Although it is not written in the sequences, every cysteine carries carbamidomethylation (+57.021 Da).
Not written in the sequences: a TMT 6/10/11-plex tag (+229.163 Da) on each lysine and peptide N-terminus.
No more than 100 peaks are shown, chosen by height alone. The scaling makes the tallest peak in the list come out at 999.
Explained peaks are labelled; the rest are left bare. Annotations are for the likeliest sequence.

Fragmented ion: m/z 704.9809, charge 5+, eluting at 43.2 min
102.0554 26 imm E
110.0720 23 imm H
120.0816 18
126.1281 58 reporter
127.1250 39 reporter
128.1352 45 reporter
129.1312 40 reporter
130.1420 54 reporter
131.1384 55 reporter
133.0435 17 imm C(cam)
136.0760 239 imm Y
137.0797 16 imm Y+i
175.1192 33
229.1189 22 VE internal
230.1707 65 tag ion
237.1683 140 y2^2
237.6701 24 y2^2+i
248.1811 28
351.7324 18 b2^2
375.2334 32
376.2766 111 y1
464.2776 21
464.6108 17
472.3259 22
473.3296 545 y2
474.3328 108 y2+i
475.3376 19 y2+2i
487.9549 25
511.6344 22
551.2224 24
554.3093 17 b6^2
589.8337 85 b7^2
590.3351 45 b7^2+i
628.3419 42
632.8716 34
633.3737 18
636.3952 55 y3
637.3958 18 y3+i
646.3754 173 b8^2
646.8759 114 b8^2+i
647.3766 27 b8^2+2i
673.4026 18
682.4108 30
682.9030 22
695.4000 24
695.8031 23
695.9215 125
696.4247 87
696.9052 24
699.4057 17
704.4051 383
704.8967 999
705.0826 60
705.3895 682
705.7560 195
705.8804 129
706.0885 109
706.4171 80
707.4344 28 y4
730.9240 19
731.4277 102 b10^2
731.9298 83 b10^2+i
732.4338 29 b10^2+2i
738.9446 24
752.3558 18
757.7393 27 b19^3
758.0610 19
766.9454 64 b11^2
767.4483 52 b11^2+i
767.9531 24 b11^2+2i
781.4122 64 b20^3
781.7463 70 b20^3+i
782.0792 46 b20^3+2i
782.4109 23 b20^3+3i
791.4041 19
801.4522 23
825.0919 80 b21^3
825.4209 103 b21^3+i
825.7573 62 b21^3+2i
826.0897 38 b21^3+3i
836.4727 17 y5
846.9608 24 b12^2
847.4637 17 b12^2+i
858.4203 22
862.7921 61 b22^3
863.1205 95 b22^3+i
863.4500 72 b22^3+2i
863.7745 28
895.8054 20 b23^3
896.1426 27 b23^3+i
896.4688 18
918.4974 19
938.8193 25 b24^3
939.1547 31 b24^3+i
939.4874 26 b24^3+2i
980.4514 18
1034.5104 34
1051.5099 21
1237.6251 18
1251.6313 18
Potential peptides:
* KDGGQYALVAACAAGGQGHAMIVEAYPK - 99%
Mods: only the fixed ones | Error: +3.0 ppm | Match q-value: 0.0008 | Observed mass: 3519.868 Da | Order not fixed by the main ion series: K1-D2, G3-Y6, V9-A10, A13-H19

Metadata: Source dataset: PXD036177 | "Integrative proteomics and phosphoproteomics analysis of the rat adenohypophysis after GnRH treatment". Sample source (organism): Rattus norvegicus. Conditions of this sample: material: adenohypophysis; multiplexed conditions: negative control and GnRH (gonadorelin) treated. Proteins were digested with trypsin. Note that the data were acquired on Q Exactive HF with HCD fragmentation.